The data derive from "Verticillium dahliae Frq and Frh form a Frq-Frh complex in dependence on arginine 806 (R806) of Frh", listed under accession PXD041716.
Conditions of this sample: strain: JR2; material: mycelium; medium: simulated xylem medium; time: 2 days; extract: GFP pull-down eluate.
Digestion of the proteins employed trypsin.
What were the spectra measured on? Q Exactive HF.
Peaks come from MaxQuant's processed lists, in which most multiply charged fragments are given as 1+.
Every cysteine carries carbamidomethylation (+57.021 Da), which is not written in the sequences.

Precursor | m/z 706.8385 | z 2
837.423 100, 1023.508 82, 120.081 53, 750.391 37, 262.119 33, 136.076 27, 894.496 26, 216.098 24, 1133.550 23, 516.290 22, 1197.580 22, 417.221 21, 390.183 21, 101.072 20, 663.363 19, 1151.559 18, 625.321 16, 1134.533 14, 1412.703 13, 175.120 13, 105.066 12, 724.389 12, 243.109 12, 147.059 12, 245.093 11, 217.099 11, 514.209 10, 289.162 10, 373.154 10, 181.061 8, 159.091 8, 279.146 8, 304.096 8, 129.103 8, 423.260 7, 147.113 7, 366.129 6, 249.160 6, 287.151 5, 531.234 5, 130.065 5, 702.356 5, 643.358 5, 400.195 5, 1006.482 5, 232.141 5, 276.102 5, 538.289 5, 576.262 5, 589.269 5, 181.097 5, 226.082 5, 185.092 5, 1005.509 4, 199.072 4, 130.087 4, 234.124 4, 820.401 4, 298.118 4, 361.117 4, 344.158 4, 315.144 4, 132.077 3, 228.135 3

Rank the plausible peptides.
FNQWSSFVQNR, 99%

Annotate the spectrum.
y1	175.120
y2	289.162
y3	417.221
y4	516.290
y5	663.363
y6	750.391
y7	837.423
y8	1023.508
y9	1151.559
b2	262.119
b3	390.183
b4	576.262
y3-NH3	400.195
y7-NH3	820.401
y8-NH3	1006.482
y9-H2O	1133.550
y9-NH3	1134.533
b2-NH3	245.093
b3-NH3	373.154
a2	234.124
int(VQ)	228.135
int(NQ)	243.109
int(QW-CO)	287.151
int(QW)	315.144
imm. Q	101.072
imm. F	120.081
imm. W	159.091

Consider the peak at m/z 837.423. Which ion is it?
You are looking at y7 at m/z 837.423, which corresponds to the last 7 residues (SSFVQNR), charge 1+.

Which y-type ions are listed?
y1, y2, y3, y4, y5, y6, y7, y8 and y9.

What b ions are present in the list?
b2, b3 and b4.